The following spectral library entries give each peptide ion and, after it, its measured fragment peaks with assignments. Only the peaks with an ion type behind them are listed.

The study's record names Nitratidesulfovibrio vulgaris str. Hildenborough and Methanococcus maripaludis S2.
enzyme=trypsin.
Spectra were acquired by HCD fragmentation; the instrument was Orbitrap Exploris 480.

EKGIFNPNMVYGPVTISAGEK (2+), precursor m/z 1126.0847
120.0804 9 imm(F)
129.1025 25 y1-H2O
147.1132 10 y1
240.1348 24 b2-H2O
258.1450 19 b2
276.1543 9 y2
315.1664 15 b3
333.1772 27 y3
343.1426 8 int PNM
400.2566 19 a4
404.2151 22 y4
410.2408 14 b4-H2O
428.2516 23 b4
491.2470 70 y5
547.3231 10 a5
557.3106 19 b5-H2O
575.3198 21 b5
604.3367 19 y6
671.3517 14 b6-H2O
672.3393 26 b6-NH3
689.3635 52 b6
705.3802 33 y7
781.9055 8 y15²⁺
782.4032 11 y15²⁺ iso1
901.4993 29 y9
958.5230 80 y10
1031.5007 17 b9
1117.5726 68 parent-NH3²⁺
1121.5856 92 y11
1130.5691 25 b10
1220.6564 45 y12
1293.6296 17 b11
1351.6898 22 y13
1465.7329 12 y14
1546.7750 8 b14
1562.7917 100 y15
1676.8492 25 y16
1823.9023 13 y17
ID confidence: near certain, 99%